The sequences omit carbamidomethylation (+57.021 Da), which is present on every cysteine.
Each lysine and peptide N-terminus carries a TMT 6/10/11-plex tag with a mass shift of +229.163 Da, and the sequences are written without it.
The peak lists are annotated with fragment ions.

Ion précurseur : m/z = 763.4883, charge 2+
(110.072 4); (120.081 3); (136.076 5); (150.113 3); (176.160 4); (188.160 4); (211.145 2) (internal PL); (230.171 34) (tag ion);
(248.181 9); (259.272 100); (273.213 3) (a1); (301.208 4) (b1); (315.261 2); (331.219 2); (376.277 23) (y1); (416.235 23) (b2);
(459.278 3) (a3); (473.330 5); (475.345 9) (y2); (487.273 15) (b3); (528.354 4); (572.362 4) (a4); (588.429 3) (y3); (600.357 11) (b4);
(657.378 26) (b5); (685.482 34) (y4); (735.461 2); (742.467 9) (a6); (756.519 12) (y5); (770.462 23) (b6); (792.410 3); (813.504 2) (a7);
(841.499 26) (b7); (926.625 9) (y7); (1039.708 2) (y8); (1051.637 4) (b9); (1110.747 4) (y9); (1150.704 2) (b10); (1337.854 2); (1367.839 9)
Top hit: ADALGLAPLVK - firm
Modified residues: only the fixed ones; Error: -1.6 ppm; Explained intensity: 64%; Cleavages seen: 10 of 10; Neutral mass: 1524.962 Da; Order not fixed by the main ion series: none

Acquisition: The sample was taken from Bacillus subtilis PY79. The sample: strain: PY79; material: mature spores; extract: high pH reversed-phase peptide fraction; fraction: 6. Digest: trypsin. Mass spectrometer used: Orbitrap Fusion.